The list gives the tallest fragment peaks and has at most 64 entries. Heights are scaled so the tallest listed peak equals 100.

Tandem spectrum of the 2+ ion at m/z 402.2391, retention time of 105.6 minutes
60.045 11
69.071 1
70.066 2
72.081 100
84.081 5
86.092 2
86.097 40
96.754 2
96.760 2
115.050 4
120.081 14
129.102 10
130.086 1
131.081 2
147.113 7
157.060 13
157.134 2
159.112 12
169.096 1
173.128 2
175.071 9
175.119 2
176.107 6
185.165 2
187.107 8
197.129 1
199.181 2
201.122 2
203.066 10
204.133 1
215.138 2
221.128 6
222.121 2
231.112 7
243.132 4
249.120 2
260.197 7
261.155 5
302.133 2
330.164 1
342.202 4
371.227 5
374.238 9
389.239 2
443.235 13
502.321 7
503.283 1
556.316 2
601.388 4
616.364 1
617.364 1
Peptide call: VSLELGGK via the M+1 peak - 90%
Mods: none
Formula: C35H63N9O12
Cleavages seen: 6 of 7
Observed mass: 802.464 Da (M+1 peak)
Stretches of unproven order: V1-S2
Peaks accounted for: {"147.113": "y1 +K", "204.133": "y2 +G", "261.155": "y3 +G", "374.238": "y4 +L", "503.283": "y5 +E", "616.364": "y6 +L", "187.107": "b2 +VS", "129.102": "y1-H2O", "130.086": "y1-NH3", "169.096": "b2-H2O", "159.112": "a2", "115.050": "internal-GG", "173.128": "internal-SL-CO", "201.122": "internal-SL", "215.138": "internal-LE-CO", "243.132": "internal-LE", "330.164": "internal-SLE", "60.045": "imm S", "72.081": "imm V", "84.081": "imm K-NH3", "86.097": "imm L/I", "617.364": "y6 M+1"}

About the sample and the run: The material is from Trichoplax sp. H2. Enzyme: trypsin. Fragmentation by HCD; spectra measured on Q Exactive.